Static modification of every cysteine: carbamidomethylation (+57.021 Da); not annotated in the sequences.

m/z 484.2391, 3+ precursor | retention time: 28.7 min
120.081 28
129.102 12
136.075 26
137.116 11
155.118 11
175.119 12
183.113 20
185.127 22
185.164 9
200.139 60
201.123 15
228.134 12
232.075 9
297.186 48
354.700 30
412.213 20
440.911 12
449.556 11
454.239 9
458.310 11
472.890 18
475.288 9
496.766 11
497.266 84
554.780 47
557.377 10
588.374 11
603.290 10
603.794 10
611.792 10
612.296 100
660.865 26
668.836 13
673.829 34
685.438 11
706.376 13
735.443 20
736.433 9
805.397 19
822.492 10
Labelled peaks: 185.127 is y1, 200.139 is a2, 228.134 is b2, 297.186 is y4^2, 354.700 is y5^2, 412.213 is y6^2, 497.266 is y8^2, 554.780 is y9^2, 603.290 is y10-H2O^2, 603.794 is y10-H2O^2 13C, 612.296 is y10^2, 668.836 is y11^2
Top hit: NLDDGIDDER[Label:13C(6)15N(4)]LR[Label:13C(6)15N(4)] (0.99)
Formula: C45[13C]12H95N11[15N]8O24
Precursor mass error: -0.6 ppm
Intensity explained: 53%
Measured neutral mass: 1449.695 Da

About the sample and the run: Species: Homo sapiens. Experimental condition: strain: PC-3; material: cells; extract: streptavidin pull-down of APEX-biotinylated proteins; silac mix: light empty-vector APEX control and heavy APEX-G3BP1. The proteins had been digested by trypsin. The fragmentation method was HCD, and the measurements were made on Orbitrap Fusion Lumos.